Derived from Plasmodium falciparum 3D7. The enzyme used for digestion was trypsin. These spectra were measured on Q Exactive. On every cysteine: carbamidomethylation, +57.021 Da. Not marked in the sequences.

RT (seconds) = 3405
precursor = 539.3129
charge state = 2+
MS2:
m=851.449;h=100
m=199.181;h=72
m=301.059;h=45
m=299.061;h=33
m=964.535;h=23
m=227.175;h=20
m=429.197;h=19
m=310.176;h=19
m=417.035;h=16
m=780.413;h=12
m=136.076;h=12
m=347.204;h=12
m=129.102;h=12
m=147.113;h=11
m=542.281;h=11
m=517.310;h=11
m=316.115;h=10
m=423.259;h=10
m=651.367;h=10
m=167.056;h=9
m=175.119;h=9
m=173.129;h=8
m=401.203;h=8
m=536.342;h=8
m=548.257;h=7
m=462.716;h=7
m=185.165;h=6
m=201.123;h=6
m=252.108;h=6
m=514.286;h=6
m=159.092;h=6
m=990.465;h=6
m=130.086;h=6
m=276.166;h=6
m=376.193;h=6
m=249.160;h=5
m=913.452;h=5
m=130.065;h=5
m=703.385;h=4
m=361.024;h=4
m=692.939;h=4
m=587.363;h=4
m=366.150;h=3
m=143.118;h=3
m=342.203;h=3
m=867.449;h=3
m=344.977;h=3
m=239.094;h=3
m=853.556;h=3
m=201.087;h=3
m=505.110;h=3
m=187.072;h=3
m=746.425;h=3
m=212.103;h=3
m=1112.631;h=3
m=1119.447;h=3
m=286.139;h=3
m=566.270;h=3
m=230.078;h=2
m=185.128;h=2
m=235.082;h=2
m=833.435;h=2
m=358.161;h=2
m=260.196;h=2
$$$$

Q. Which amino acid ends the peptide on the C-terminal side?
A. K, that is, lysine.

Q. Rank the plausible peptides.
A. LLAEDIIYK, 99%

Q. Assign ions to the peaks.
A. 129.102 -> y1-18, 130.086 -> y1-17, 136.076 -> Y immonium, 147.113 -> y1, 185.128 -> LA internal, 199.181 -> a2, 201.087 -> AE internal, 227.175 -> b2, 310.176 -> y2, 316.115 -> AED internal, 342.203 -> DII internal, 358.161 -> EDI internal, 423.259 -> y3, 429.197 -> LAED internal, 514.286 -> a5, 536.342 -> y4, 542.281 -> b5, 651.367 -> y5, 780.413 -> y6, 833.435 -> y7-18, 851.449 -> y7, 964.535 -> y8

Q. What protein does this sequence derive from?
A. ATP synthase F0 subunit b-like protein, putative (PF3D7_1125100, Q8IIB2), residues 248 to 256.

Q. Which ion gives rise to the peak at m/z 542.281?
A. Peak m/z 542.281 -> b5: the first 5 residues (LLAED), charge 1+.

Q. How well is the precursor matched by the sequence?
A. Calculated m/z 539.3132 implies an error of -0.5 ppm.